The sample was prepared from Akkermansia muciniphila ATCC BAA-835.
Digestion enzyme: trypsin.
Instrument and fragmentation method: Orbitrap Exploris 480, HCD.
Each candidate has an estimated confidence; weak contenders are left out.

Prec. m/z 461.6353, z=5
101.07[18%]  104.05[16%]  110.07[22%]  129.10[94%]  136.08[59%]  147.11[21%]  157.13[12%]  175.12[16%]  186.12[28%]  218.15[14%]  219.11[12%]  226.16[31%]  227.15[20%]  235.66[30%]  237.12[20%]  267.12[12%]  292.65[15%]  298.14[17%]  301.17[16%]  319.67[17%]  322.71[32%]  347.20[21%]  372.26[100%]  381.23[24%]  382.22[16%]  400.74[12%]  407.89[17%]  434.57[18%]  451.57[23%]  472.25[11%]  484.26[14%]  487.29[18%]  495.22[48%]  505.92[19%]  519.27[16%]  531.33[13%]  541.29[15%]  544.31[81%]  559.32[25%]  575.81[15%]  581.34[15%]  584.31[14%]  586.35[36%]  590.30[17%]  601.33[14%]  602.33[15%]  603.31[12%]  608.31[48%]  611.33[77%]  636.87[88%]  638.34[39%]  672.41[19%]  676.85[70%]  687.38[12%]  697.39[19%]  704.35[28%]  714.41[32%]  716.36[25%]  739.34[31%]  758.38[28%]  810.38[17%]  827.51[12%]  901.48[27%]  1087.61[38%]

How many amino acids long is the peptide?
The peptide has 21 residues.

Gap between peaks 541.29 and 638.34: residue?
A gap of 97.05 fits proline (P), residue mass 97.05.

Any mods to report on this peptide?
Negative.

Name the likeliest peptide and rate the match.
{"KRGGVCSTYMADRLQPGHTAR": 0.99}

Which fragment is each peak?
101.07,Imm-Q
104.05,Imm-M
110.07,Imm-H
136.08,Imm-Y
175.12,y1
292.65,b6-NH3(2+)
301.17,b6(2+)
319.67,y6(2+)
347.20,y3
382.22,b4-NH3
407.89,y11(3+)
451.57,y12(3+)
484.26,y4
505.92,y13(3+)
541.29,y5
575.81,y10(2+)
584.31,b6-NH3
601.33,b6
602.33,y11-H2O(2+)
611.33,y11(2+)
638.34,y6
676.85,y12(2+)
758.38,y13(2+)
Apparently also in the isolation window: IGKPYIQVDPKK/3 at m/z 462.61, with y1 147.11, y3 372.26, y4 487.29, b5 559.32, y5 586.35, b6 672.41, y6 714.41, y7 827.51, y9 1087.61